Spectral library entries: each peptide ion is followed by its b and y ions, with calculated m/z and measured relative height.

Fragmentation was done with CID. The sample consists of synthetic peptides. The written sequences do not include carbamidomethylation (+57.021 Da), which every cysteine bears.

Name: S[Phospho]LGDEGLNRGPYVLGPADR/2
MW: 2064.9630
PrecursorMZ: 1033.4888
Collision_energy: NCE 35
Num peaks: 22
458.236 1 y4
515.257 6 y5
600.828 3 y11++
628.341 4 y6
657.849 3 y12++
714.391 2 y13++
727.410 2 y7
742.902 39 y14++
807.423 100 y15++
864.937 7 y16++
890.473 2 y8
893.448 36 y17++
946.433 2 b18++
949.990 38 y18++
987.526 7 y9
1022.430 1 b9
1044.547 7 y10
1079.452 1 b10
1438.636 2 b13
1551.720 4 b14
1608.742 1 b15
1891.859 3 b18

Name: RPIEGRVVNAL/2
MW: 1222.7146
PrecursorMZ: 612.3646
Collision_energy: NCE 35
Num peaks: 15
254.161 6 b2
355.209 19 b6++
367.245 6 b3
404.743 3 b7++
454.277 10 b8++
496.288 42 b4
511.299 35 b9++
515.319 3 y5
534.314 10 y10++
546.817 39 b10++
553.309 6 b5
728.441 68 y7
857.484 19 y8
970.568 13 y9
1067.621 100 y10

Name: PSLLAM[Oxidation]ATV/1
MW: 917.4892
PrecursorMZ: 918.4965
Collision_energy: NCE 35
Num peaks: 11
290.171 1 y3
298.176 4 b3
411.260 7 b4
437.206 6 y4
482.297 20 b5
508.244 10 y5
621.328 7 y6
629.333 39 b6
700.370 84 b7
734.412 11 y7
801.417 100 b8

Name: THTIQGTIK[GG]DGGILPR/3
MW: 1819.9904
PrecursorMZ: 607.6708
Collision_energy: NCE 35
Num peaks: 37
175.119 2 y1
227.126 7 b4++
239.114 27 b2
272.172 36 y2
278.184 4 y5++
319.666 2 b6++
340.162 11 b3
364.208 2 y7++
370.190 3 b7++
385.256 50 y3
426.732 5 b8++
453.246 8 b4
485.277 66 y8++
498.340 20 y4
541.819 42 y9++
547.801 17 b9++
555.361 30 y5
581.304 47 b5
592.343 10 y10++
612.383 27 y6
620.854 10 y11++
633.826 6 b11++
638.326 5 b6
662.336 7 b12++
684.883 21 y12++
718.878 33 b13++
727.410 100 y7
739.373 19 b7
741.425 22 y13++
775.420 17 b14++
791.949 43 y14++
823.947 5 b15++
852.457 36 b8
860.479 2 y15++
969.548 18 y8
1082.632 2 y9
1240.701 1 y11

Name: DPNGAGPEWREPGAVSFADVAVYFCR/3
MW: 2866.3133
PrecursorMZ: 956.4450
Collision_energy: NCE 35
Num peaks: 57
335.150 5 y2
384.151 3 b4
455.188 10 b5
482.218 24 y3
512.210 5 b6
540.747 2 b10++
550.763 1 y9++
605.268 3 b11++
609.263 2 b7
624.298 1 y10++
645.281 69 y4
653.794 5 b12++
667.814 1 y11++
682.305 4 b13++
717.823 15 b14++
738.305 10 b8
744.350 52 y5
752.866 1 y13++
767.358 54 b15++
781.377 1 y14++
810.874 20 b16++
815.387 71 y6
829.903 30 y15++
884.408 26 b17++
894.425 5 y16++
914.455 22 y7
919.926 48 b18++
924.385 30 b9
972.475 20 y17++
977.440 34 b19++
1026.974 71 b20++
1029.482 39 y8
1062.493 62 b21++
1065.515 17 y18++
1080.486 8 b10
1100.519 33 y9
1112.027 71 b22++
1130.036 4 y19++
1178.563 44 y20++
1193.559 33 b23++
1207.073 100 y21++
1209.528 20 b11
1242.592 19 y22++
1247.588 20 y10
1267.093 7 b24++
1271.103 31 y23++
1306.581 1 b12
1328.124 4 y24++
1334.620 41 y11
1347.108 3 b25++
1363.603 3 b13
1376.651 2 y25++
1433.688 8 y12
1434.640 11 b14
1533.708 6 b15
1561.747 2 y14
1658.800 2 y15

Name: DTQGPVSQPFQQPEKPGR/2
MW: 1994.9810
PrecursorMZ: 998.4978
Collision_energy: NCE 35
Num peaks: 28
329.193 15 y3
402.162 1 b4
457.288 12 y4
586.331 2 y5
592.315 2 y10++
598.283 3 b6
683.383 48 y6
685.315 3 b7
699.860 3 y12++
797.920 15 y14++
811.442 12 y7
813.374 8 b8
826.431 27 y15++
882.931 6 b16++
890.460 4 y16++
939.501 7 y8
940.984 100 y17++
1057.495 2 b10
1086.569 2 y9
1183.622 76 y10
1185.553 7 b11
1311.680 9 y11
1313.612 14 b12
1398.712 18 y12
1539.707 3 b14
1594.834 2 y14
1651.855 3 y15
1667.802 5 b15

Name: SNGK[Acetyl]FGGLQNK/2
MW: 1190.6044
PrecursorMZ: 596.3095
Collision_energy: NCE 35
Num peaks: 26
202.082 6 b2
259.104 9 b3
261.156 18 y2
308.674 1 y6++
317.153 5 b6++
345.664 1 b7++
389.214 14 y3
402.206 1 b8++
429.209 31 b4
466.235 5 b9++
467.261 10 y8++
495.772 29 y9++
502.298 12 y4
523.257 4 b10++
552.793 11 y10++
559.320 49 y5
576.278 31 b5
616.341 90 y6
633.299 6 b6
690.321 3 b7
763.410 100 y7
803.405 10 b8
931.463 19 b9
933.515 12 y8
990.537 31 y9
1045.506 18 b10

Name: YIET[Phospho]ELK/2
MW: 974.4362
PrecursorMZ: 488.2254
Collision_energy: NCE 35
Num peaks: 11
147.113 3 y1
260.197 10 y2
277.155 33 b2
389.239 5 y3
406.197 5 b3
570.253 6 y4
587.211 2 b4
699.296 100 y5
716.254 3 b5
812.380 10 y6
829.338 5 b6

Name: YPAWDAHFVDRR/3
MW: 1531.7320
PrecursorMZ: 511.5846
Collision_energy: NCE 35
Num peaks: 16
166.114 10 y2++
175.119 2 y1
223.627 2 y3++
261.123 7 b2
331.220 6 y2
332.160 4 b3
346.696 1 y5++
415.225 2 y6++
450.744 17 y7++
601.297 18 y9++
601.767 18 b10++
633.267 10 b5
636.815 100 y10++
679.817 1 b11++
685.342 59 y11++
1202.526 2 b10